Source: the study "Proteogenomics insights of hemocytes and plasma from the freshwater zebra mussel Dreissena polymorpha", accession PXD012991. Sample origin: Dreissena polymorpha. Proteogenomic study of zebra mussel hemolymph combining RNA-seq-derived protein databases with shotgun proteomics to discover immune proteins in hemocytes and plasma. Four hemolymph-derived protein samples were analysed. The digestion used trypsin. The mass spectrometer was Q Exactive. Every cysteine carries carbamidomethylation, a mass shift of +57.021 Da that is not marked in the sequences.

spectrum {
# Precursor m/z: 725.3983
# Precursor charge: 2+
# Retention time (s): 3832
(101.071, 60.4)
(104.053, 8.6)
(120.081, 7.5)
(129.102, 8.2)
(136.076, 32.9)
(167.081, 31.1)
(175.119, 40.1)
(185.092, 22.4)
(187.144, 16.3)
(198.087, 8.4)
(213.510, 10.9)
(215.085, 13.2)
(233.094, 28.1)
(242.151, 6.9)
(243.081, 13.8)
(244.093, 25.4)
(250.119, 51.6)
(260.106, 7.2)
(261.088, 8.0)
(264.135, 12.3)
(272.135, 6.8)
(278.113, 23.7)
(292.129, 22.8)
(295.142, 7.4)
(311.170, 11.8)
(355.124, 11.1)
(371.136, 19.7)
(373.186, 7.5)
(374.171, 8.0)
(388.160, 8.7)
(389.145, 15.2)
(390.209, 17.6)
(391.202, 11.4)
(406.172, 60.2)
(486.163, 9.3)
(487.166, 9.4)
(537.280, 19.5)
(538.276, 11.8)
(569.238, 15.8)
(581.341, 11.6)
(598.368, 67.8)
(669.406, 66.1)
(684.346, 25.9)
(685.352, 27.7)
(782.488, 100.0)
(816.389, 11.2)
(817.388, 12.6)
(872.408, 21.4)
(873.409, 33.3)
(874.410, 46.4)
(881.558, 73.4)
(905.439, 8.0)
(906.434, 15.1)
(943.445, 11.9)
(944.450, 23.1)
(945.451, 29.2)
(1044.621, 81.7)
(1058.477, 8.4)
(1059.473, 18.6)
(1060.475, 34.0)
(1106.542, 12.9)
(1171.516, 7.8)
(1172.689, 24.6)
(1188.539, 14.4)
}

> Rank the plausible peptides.
* NYQYVLAPNVIR - 99%

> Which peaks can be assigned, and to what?
101.071,imm Q
136.076,imm Y
175.119,y1
250.119,a2
260.106,b2-H2O
261.088,b2-NH3
264.135,internal YQ-CO
278.113,b2
292.129,internal YQ
311.170,internal PNV
388.160,b3-H2O
389.145,b3-NH3
406.172,b3
569.238,b4
581.341,y5-NH3
598.368,y5
669.406,y6
782.488,y7
881.558,y8
1044.621,y9
1172.689,y10

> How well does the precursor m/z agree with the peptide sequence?
The calculated m/z equals 725.3961; accordingly, the error equals +3.1 ppm.

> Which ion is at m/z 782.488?
The ion observed at m/z 782.488 is y7. It represents the last 7 residues (LAPNVIR), charge 1+.